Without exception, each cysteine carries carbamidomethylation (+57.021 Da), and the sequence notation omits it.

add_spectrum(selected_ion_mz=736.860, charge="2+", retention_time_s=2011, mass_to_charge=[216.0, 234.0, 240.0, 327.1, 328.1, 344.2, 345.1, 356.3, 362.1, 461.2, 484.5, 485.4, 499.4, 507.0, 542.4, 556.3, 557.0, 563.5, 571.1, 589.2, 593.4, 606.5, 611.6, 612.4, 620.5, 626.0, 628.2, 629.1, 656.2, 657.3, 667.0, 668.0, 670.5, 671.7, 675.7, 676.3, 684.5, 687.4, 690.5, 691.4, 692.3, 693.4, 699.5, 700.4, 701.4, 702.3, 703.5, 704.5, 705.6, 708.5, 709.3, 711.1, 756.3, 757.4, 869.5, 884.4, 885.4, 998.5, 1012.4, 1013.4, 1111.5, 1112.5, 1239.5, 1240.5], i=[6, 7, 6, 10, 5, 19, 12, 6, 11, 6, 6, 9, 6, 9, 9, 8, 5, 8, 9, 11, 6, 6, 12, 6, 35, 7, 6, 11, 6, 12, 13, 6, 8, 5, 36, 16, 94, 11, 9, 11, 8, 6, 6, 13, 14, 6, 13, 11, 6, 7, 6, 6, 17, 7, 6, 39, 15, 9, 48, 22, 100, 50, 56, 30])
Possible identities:
1) IENYHVQQVQQS (confidence 0.99)
PTMs: none
Bonds covered: 7 of 11
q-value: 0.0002
Source protein: Sperm-associated antigen 6 (TCDM_09750, V5D560)
Position in protein: 502-513
Protein's organism: Trypanosoma cruzi
Order not fixed by the main ion series: I1-H5
Assignments: y2 234.0; y3 362.1; y4 461.2; y5 589.2; b5 657.3; b6 756.3; b7 884.4; b8 1012.4; b9 1111.5; b9²⁺ 556.3; b10 1239.5; b10²⁺ 620.5; b11²⁺ 684.5; y2-H2O 216.0; y3-H2O 344.2; b6 iso1 757.4; b7 iso1 885.4; b8 iso1 1013.4; b9 iso1 1112.5; b10 iso1 1240.5

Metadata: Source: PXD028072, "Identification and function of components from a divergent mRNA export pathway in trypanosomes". Sampled organism(s): Trypanosoma cruzi Dm28c. Enzyme used for proteolysis: trypsin. Data acquired on LTQ Orbitrap XL ETD. Fragment tolerance: 0.5 m/z.